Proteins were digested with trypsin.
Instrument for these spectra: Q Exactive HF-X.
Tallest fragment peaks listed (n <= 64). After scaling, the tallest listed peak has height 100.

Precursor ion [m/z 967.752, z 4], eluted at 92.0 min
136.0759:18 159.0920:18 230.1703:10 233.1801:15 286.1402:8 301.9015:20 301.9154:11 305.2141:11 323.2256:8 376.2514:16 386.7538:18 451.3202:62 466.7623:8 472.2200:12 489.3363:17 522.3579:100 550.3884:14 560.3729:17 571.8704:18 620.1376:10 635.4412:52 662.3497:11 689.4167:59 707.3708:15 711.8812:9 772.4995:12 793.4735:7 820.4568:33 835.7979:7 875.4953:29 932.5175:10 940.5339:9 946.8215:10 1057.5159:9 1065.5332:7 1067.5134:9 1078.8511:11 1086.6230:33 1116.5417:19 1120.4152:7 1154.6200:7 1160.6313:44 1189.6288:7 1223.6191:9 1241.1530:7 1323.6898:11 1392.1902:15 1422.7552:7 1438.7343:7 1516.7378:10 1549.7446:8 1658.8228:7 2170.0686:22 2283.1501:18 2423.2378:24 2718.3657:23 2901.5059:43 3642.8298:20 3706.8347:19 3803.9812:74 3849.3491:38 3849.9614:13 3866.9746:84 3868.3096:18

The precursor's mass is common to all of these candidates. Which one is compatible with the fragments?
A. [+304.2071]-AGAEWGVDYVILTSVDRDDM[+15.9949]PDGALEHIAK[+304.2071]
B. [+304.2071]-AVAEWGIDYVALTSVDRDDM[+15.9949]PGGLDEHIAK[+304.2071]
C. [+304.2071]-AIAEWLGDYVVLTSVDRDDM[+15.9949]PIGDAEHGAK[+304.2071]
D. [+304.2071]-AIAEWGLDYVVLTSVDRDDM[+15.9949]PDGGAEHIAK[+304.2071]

Best fit: D
Looking at matched b and y ions, we get 6 for A, 6 for B, 13 for C and 18 for D.

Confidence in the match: near certain, 99%
Peaks accounted for:
- y1, 451.32
- y2, 522.36
- y3, 635.44
- y4, 772.50
- y4++, 386.75
- y8, 1086.62
- y20++, 1223.62
- b1, 376.25
- b2, 489.34
- b3, 560.37
- b4, 689.42
- b5, 875.50
- b6, 932.52
- b8, 1160.63
- b9, 1323.69
- b10, 1422.76
- b18++, 1154.62
- b19, 2423.24
- y18-CH4SO, 2170.07
- y19-CH4SO, 2283.15
- b22-CH4SO, 2718.37
- int. GLD, 286.14
- int. WGLD, 472.22
- Y immonium, 136.08
- W immonium, 159.09
- whole tag, 305.21